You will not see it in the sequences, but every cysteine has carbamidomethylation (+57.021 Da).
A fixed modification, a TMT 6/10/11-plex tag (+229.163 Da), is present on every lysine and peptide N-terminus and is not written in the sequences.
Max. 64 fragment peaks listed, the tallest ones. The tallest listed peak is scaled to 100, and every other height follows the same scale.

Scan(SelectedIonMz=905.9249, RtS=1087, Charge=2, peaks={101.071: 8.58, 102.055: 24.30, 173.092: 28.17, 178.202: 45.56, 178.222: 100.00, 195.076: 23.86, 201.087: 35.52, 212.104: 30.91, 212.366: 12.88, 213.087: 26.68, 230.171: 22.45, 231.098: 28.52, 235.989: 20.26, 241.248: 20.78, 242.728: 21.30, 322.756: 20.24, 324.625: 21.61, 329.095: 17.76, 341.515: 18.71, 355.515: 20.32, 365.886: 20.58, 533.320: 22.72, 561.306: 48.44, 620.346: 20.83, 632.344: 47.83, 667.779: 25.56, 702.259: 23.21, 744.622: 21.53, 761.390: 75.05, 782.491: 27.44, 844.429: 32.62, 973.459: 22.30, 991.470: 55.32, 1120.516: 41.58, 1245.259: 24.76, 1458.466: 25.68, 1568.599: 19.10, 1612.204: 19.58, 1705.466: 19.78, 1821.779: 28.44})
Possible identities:
- TTEAETEETQTAEAA | 90%
PTMs: only the fixed ones
Formula: C70[13C]4H120N17[15N]O34
Calculated mass: 1809.8319 Da
Intensity explained: 32%
Bonds covered: 5 of 14
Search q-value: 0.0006
Source protein: Large ribosomal subunit protein uL1m (Mrpl1, Q99N96)
Residues: 322-336
Species: Mus musculus
Interpreted peaks:
101.071: Q immonium
102.055: E immonium
230.171: tag ion
561.306: b3
632.344: b4
761.390: b5
844.429: b6-18
973.459: b7-18
991.470: b7
1120.516: b8

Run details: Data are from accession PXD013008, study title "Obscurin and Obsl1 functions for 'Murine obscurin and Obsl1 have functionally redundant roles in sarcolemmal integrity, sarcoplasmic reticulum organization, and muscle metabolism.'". The sample was sourced from Mus musculus. Experimental condition: run type: fraction series; material: soleus muscle. The peptides result from digestion with trypsin. For these measurements the instrument was LTQ Orbitrap Elite and fragmentation was done by HCD.